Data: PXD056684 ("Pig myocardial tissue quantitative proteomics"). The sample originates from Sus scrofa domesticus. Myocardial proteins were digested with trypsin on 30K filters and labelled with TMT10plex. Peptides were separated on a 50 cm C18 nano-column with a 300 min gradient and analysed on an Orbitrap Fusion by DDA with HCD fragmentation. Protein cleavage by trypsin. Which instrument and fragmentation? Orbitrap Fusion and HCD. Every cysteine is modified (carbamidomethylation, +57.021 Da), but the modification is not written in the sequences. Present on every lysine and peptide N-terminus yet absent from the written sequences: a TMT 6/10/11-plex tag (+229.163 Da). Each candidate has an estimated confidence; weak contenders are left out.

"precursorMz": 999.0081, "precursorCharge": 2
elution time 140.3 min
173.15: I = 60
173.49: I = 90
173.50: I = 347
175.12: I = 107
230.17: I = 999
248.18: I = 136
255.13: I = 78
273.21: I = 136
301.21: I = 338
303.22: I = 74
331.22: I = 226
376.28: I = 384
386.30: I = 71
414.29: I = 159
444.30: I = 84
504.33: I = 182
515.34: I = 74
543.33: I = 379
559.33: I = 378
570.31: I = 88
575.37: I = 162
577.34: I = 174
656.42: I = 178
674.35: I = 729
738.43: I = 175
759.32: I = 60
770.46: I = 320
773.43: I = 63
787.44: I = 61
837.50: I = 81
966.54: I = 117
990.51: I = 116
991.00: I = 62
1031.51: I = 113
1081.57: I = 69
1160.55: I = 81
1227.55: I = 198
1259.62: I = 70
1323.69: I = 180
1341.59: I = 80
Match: AIELNPSNAVYFCNR
Posterior probability: 0.99
Could also be: n/a
PTMs: only the fixed ones; Formula: C85[13C]4H138N23[15N]O26S; Precursor mass error: -1.1 ppm; Bonds covered: 7 of 14; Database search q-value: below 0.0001; Observed mass: 1996.002 Da; Stretches of unproven order: P6-V10, Y11-N14
Peak labels:
ion	m/z
y1+	175.12
cleaved tag	230.17
a1+	273.21
b1+	301.21
a2+	386.30
b2+	414.29
a3+	515.34
b3+	543.33
b4+	656.42
y5+	759.32
b5+	770.46
y10+	1227.55
y11+	1341.59